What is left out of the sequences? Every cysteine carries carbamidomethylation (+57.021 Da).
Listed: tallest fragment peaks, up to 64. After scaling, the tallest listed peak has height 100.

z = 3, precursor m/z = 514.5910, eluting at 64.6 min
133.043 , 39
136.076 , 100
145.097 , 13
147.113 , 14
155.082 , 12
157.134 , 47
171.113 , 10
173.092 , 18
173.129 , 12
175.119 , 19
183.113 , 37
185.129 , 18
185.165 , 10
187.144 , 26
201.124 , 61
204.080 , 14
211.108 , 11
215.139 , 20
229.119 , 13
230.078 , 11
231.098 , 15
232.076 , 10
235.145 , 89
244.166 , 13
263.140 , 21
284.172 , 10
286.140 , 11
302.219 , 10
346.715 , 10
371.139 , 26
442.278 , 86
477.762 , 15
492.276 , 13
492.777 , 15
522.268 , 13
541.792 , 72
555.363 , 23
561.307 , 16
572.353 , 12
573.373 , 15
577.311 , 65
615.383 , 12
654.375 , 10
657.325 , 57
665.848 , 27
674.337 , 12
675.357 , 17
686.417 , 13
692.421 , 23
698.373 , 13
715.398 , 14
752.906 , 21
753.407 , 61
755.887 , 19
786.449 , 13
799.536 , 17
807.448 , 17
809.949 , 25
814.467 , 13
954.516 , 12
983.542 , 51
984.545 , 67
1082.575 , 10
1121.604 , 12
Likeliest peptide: EVCAGAFDHLPGLR
Confidence in the match: 99%
PTMs: only the fixed ones
Formula: C67H104N20O20S
Theoretical neutral mass: 1540.7456 Da
Precursor error: +3.6 ppm
Explained intensity: 35%
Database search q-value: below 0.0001
Assignments: y4 = 442.278, y10(2+) = 541.792, y11(2+) = 577.311, a2 = 201.124, y12(2+) = 657.325, C(cam) immonium = 133.043, b3-H2O = 371.139, y6 = 692.421, y5 = 555.363, y1 = 175.119, y7 = 807.448, y8(2+) = 477.762, b2 = 229.119, y8 = 954.516, b2-H2O = 211.108, y6(2+) = 346.715, y10 = 1082.575

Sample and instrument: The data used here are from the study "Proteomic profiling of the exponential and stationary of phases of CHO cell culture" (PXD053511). The analysed material came from Cricetulus griseus. Recorded for this sample: strain: CHO-K1GS (non-antibody producing); material: cell pellet; medium: CD FortiCHO with 4 mM L-glutamine; treatment: cycloheximide before harvest; dose: 100 µg/ml for 5 min; time: 96 h (exponential phase). Proteolysis was carried out with trypsin. MS/MS on Orbitrap Eclipse, fragmentation by HCD.